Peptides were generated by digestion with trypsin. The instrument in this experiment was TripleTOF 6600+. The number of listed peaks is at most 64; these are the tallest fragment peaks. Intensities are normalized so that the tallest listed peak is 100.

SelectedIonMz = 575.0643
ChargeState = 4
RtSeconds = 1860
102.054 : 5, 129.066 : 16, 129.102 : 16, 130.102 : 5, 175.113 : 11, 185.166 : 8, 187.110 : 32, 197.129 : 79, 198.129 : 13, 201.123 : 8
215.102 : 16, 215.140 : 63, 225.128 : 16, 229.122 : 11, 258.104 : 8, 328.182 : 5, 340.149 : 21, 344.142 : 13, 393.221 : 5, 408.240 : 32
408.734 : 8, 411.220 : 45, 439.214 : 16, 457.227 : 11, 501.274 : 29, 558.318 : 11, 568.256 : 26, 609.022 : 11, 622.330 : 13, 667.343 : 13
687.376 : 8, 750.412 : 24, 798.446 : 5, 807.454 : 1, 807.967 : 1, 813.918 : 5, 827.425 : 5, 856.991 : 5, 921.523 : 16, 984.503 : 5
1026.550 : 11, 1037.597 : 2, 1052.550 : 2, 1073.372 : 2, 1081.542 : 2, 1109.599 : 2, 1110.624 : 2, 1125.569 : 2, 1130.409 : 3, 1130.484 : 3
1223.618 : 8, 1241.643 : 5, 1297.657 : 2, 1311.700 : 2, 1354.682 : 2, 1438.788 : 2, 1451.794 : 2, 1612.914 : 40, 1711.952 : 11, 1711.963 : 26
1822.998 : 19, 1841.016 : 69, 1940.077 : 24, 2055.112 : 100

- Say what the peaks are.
  102.054	a_1
215.102	int. DV
215.140	a_2
225.128	b_2-H2O
340.149	b_3-H2O
344.142	int. DVE
408.240	y_6(2+)
439.214	b_4-H2O
457.227	b_4
501.274	y_8(2+)
568.256	b_5-H2O
622.330	y_10(2+)
667.343	b_6-H2O
750.412	y_12(2+)
798.446	y_6-NH3
984.503	y_8-NH3
1354.682	y_11-NH3
1612.914	y_13
1711.963	y_14
1822.998	y_15-H2O
1841.016	y_15
1940.077	y_16
2055.112	y_17

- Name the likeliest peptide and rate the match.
  EIDVEVLKQEIADERELLR
Estimated confidence: 99%

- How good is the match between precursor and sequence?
  Computed m/z 575.0641, giving +0.3 ppm error.